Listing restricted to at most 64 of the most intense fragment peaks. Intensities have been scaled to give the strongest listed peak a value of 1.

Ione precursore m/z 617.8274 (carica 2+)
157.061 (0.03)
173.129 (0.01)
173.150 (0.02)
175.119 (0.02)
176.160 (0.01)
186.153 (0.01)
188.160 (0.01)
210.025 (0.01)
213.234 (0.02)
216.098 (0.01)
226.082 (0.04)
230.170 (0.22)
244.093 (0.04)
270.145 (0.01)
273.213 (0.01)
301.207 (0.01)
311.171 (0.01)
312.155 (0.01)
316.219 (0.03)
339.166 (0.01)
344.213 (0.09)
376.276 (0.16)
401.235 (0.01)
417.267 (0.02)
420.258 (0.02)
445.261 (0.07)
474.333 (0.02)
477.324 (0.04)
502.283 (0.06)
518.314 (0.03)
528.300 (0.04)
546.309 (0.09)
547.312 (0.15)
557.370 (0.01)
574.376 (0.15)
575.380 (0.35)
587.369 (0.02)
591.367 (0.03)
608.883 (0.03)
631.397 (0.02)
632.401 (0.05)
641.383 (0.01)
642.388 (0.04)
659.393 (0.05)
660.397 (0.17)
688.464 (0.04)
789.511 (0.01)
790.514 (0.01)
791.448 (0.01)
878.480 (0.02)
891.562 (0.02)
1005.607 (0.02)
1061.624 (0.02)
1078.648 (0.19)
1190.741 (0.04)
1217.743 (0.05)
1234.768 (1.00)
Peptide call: [+42.0106]-NSLSEANTK[+229.1629] [0.90]
Cleavages seen: 7 of 8
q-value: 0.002
Order not shown by the fragments: E5-A6
Annotation:
- y1, 376.276
- y2, 477.324
- y3, 591.367
- y5, 791.448
- y6, 878.480
- b1, 157.061
- b2, 244.093
- b2-H2O, 226.082
- b3-H2O, 339.166
- a2, 216.098
- whole tag, 230.170

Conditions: The sample was taken from Homo sapiens. The protease here was trypsin. Measurements were performed with Q Exactive HF-X as the instrument. The software merged each recognised isotope cluster into one peak at charge 1.